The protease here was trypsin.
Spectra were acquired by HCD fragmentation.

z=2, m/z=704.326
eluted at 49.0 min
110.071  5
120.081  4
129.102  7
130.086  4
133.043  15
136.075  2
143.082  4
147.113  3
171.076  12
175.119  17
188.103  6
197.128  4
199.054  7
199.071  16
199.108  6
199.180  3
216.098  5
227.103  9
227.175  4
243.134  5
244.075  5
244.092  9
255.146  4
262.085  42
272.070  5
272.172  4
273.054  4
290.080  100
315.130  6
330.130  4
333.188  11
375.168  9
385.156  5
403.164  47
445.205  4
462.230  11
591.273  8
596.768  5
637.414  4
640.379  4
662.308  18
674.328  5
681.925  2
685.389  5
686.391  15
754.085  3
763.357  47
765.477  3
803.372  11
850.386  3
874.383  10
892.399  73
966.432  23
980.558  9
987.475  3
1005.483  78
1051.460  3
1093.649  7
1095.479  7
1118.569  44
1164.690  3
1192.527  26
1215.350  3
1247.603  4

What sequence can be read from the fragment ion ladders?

Taking the precursor at m/z 704.326 with its charge of 2+, we get a neutral mass of 1406.637 Da.

We read the y series from the C-terminus, starting from water plus a proton (19.018):
y1 175.119: +156.101 = R
y3 333.188: +158.069 = a gap consistent with A + S, or G + T
y4 462.230: +129.042 = E
y5 591.273: +129.043 = E
y6 662.308: +71.035 = A
y7 763.357: +101.049 = T
y8 892.399: +129.042 = E
y9 1005.483: +113.084 = L/I
y10 1118.569: +113.086 = L/I
y11 1247.603: +129.034 = E
Last y ion to whole peptide (MH+): 160.04 = C(+57.02)

Start at 1.007 (a proton) and follow the b series from the N-terminus:
b2 290.080: +289.073 = a gap consistent with C(+57.02) + E
b3 403.164: +113.084 = L/I

Putting the steps together: C[Carbamidomethyl]ELLETAEE{158.069}R. This is not a full sequence. Leu and Ile weigh the same, so both are written L.

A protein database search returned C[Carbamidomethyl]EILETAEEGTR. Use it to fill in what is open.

158.069: GT, 158.069 by calculation
Whole peptide: calculated 1406.635 Da, measured 1406.637.

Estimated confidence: very high
Explained peaks:
133.043  a1
175.119  y1
199.180  internal IL-CO
227.175  internal IL
243.134  internal EI
262.085  a2
272.070  b2-H2O
290.080  b2
330.130  internal AEE
333.188  y3
375.168  a3
385.156  b3-H2O
403.164  b3
445.205  y4-NH3
462.230  y4
591.273  y5
662.308  y6
763.357  y7
874.383  y8-H2O
892.399  y8
987.475  y9-H2O
1005.483  y9
1118.569  y10
1247.603  y11